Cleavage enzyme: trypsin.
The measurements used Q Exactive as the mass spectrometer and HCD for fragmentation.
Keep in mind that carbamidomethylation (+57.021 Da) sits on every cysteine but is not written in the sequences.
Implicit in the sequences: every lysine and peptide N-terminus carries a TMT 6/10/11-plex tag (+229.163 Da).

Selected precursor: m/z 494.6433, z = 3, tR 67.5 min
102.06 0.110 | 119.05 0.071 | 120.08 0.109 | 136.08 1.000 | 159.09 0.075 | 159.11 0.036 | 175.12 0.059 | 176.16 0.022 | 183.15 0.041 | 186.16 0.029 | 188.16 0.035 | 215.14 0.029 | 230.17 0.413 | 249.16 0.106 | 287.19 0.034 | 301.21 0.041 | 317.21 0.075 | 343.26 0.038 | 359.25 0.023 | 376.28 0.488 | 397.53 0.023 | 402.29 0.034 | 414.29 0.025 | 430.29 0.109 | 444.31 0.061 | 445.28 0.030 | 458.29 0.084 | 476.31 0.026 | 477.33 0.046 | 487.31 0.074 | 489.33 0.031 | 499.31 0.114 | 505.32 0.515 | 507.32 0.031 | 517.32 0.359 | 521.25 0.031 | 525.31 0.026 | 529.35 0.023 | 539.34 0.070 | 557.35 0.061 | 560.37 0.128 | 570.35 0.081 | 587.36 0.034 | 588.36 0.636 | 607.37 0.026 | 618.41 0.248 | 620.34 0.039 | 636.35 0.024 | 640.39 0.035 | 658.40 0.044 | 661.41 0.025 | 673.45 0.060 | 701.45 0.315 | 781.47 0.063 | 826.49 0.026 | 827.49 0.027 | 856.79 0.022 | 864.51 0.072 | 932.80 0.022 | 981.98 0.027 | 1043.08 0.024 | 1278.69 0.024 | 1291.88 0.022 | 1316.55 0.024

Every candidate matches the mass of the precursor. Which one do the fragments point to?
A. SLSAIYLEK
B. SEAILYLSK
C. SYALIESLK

A fits best. Series b and y, matched ions: 10 for A, 2 for B and 2 for C.

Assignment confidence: 99%
Fragment annotation: imm. E (102.06); imm. Y (136.08); intact tag (230.17); b1 (317.21); y1-NH3 (359.25); y1 (376.28); a2 (402.29); b2 (430.29); y2-H2O (487.31); a3 (489.33); b3-H2O (499.31); y2 (505.32); b3 (517.32); a4 (560.37); b4-H2O (570.35); b4 (588.36); y3 (618.41); a5 (673.45); b5 (701.45); y4 (781.47); b6 (864.51)